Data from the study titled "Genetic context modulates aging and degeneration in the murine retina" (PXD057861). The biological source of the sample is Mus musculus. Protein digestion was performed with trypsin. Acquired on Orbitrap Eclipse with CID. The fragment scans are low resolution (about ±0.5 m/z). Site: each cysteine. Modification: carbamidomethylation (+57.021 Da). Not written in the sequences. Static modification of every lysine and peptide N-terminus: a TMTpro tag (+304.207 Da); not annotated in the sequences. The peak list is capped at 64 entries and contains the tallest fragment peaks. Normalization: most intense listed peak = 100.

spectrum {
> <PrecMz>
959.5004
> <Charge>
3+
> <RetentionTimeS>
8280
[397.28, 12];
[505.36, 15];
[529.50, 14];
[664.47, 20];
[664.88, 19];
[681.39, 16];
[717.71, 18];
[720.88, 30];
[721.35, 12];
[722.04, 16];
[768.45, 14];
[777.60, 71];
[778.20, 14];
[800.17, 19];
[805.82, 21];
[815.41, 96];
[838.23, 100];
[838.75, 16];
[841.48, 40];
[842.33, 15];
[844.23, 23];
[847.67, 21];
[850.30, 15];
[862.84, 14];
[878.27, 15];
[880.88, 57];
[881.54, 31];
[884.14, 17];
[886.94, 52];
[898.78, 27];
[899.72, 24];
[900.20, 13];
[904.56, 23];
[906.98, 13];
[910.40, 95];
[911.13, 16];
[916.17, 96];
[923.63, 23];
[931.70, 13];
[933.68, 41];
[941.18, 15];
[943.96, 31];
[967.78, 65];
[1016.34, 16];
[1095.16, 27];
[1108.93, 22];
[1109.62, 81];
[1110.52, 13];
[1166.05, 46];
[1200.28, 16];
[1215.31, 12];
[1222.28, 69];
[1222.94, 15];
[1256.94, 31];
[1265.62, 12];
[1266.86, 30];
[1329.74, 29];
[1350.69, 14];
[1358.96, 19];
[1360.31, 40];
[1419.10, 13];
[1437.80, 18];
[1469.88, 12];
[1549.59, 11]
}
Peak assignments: 505.36 is b2; 933.68 is b6; 664.47 is b9 2+; 777.60 is b11 2+; 841.48 is b12 2+; 967.78 is b14 2+; 1016.34 is b15 2+; 1108.93 is b16 2+; 1166.05 is b17 2+; 1222.28 is b18 2+; 815.41 is b18 3+; 1265.62 is b19 2+; 1329.74 is b20 2+; 886.94 is b20 3+; 916.17 is b21 3+; 768.45 is b11-H2O 2+; 1256.94 is b19-H2O 2+; 720.88 is b10 2+ or y18 3+; 844.23 is y14 2+ or b19 3+
Candidates, best first:
* VTPDTDWAHLLQDHPWLLSQSL (confidence 0.99)
Modified residues: only the fixed ones; Calculated monoisotopic mass: 2875.4829 Da; Backbone bonds with an ion: 13 of 21; Species: Mus musculus; Cleavage: one end was not made by the enzyme; Order taken from the database: V1-T2, P3-D6, W7-H9, D13-H14